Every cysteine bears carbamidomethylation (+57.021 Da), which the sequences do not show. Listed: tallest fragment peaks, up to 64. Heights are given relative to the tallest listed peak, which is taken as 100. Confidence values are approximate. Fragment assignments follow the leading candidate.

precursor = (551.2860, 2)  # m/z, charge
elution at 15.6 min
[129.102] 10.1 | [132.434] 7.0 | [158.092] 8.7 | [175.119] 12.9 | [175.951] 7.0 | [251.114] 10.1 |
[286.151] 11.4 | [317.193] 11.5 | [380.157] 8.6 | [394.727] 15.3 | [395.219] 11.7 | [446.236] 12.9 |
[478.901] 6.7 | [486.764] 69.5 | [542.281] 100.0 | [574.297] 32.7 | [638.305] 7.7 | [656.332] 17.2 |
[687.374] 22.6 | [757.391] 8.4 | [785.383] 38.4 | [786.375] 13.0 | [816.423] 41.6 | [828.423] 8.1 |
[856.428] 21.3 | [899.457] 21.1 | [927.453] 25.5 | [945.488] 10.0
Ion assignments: 175.119 -> y1, 317.193 -> y3, 446.236 -> y4, 574.297 -> y5, 687.374 -> y6, 816.423 -> y7, 486.764 -> y8++, 286.151 -> b2, 656.332 -> b5, 785.383 -> b6, 856.428 -> b7, 927.453 -> b8, 158.092 -> y1-NH3, 828.423 -> a7, 899.457 -> a8, 542.281 -> parent-H2O++
Leading candidate: ERELQEAAR (very strong)
Elemental formula: C44H76N16O17; Precursor mass error: +0.0 ppm; Matched intensity: 80%; Bond coverage: 8 of 8; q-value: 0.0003; Protein match: Drebrin-like protein (Dbnl, Q9JHL4); Residues: 211-219; Measured neutral mass: 1100.557 Da; Residues the ladder does not order: none

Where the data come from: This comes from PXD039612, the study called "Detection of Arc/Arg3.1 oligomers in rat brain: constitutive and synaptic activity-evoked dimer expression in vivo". The sample was prepared from Rattus norvegicus. Peptides were generated by digestion with trypsin. Run on Orbitrap Exploris 480, fragmented with HCD.